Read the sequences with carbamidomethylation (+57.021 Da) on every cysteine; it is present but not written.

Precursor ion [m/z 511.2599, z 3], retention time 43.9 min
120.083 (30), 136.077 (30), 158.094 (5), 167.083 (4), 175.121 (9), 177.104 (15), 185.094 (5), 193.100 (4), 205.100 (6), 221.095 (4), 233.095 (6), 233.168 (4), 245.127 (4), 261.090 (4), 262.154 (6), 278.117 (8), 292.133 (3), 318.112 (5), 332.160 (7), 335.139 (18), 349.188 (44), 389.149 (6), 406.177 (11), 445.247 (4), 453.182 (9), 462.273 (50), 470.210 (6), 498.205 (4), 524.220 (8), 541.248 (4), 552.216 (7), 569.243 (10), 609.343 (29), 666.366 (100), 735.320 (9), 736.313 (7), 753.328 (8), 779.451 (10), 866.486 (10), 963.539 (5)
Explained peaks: 175.12: y1+ | 262.15: y2+ | 349.19: y3+ | 462.27: y4+ | 609.34: y5+ | 666.37: y6+ | 779.45: y7+ | 866.49: y8+ | 963.54: y9+ | 278.12: b2+ | 335.14: b3+ | 498.21: b4+ | 569.24: b5+ | 753.33: b7+ | 158.09: y1-NH3+ | 245.13: y2-NH3+ | 332.16: y3-NH3+ | 445.25: y4-NH3+ | 261.09: b2-NH3+ | 318.11: b3-NH3+ | 552.22: b5-NH3+ | 735.32: b7-H2O+ | 470.21: a4+ | 541.25: a5+ | 167.08: PS-H2O internal | 177.10: GF-CO internal | 185.09: PS internal | 193.10: GY-CO internal | 205.10: GF internal | 221.10: GY internal | 292.13: GYA internal | 406.18: NGYA internal | 120.08: immonium F | 136.08: immonium Y
Top hit: YNGYAPSIGFLSSR
Match probability: 99%
Mods: none; Elemental formula: C70H102N18O21; Explained intensity: 92%; Bond coverage: 12 of 13; Protein: Tyrosine aminotransferase (TAT, P17735); Protein's organism: Homo sapiens; Neutral mass: 1530.758 Da

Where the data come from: The sample was prepared from Homo sapiens. Digestion was done with trypsin. Fragmentation used: HCD.